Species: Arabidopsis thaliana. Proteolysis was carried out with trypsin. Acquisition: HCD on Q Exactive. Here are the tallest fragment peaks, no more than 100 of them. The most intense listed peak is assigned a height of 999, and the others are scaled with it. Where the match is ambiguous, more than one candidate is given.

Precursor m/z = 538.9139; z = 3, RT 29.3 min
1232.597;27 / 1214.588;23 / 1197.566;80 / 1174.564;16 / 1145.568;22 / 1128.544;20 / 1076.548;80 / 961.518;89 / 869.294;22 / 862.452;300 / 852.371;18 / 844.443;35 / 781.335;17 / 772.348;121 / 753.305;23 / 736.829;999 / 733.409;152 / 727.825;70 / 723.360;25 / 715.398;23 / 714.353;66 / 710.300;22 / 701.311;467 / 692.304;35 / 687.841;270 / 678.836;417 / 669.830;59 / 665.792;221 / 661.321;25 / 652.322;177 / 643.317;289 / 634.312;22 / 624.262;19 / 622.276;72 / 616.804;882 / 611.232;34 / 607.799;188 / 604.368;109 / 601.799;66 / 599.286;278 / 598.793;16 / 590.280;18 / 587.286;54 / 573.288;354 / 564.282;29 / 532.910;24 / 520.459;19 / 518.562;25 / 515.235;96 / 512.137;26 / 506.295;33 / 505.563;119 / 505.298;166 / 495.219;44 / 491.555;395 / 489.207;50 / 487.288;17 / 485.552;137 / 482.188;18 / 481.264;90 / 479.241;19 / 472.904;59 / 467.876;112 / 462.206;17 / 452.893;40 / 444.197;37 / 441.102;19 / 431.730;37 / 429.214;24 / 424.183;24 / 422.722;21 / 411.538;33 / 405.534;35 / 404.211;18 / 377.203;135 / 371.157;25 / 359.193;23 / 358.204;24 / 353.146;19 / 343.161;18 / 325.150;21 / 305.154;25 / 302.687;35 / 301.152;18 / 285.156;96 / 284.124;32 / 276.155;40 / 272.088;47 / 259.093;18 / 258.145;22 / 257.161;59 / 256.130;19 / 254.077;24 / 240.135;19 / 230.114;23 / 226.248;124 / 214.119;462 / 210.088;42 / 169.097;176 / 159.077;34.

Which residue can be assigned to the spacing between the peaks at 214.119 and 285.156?
Observed 71.037, residue mass 71.037, matched to alanine (A).

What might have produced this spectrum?
  AAAASS(+79.97)DVEEVKTEK	near certain, 99%

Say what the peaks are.
276.155 y2 +EK, 377.203 y3 +T, 505.298 y4 +K, 604.368 y5 +V, 302.687 y5^2, 733.409 y6 +E, 862.452 y7 +E, 431.730 y7^2, 961.518 y8 +V, 481.264 y8^2, 1076.548 y9 +D, 622.276 y10^2 +S(+79.97), 665.792 y11^2 +S, 701.311 y12^2 +A, 467.876 y12^3, 736.829 y13^2 +A, 491.555 y13^3, 772.348 y14^2 +A, 515.235 y14^3, 214.119 b3 +AAA, 285.156 b4 +A, 258.145 y2-H2O, 359.193 y3-H2O, 487.288 y4-H2O, 715.398 y6-H2O, 358.204 y6-H2O^2, 844.443 y7-H2O, 422.722 y7-H2O^2, 1145.568 y10-H3PO4, 573.288 y10-H3PO4^2, 1232.597 y11-H3PO4, 616.804 y11-H3PO4^2, 652.322 y12-H3PO4^2, 692.304 y12-H2O^2, 687.841 y13-H3PO4^2, 727.825 y13-H2O^2, 723.360 y14-H3PO4^2, 257.161 a4, 532.910 precursor-H2O^3, 159.077 internal AS, 230.114 internal AAS, 259.093 internal EE, 301.152 internal AAAS, 441.102 internal ASS(+79.97)D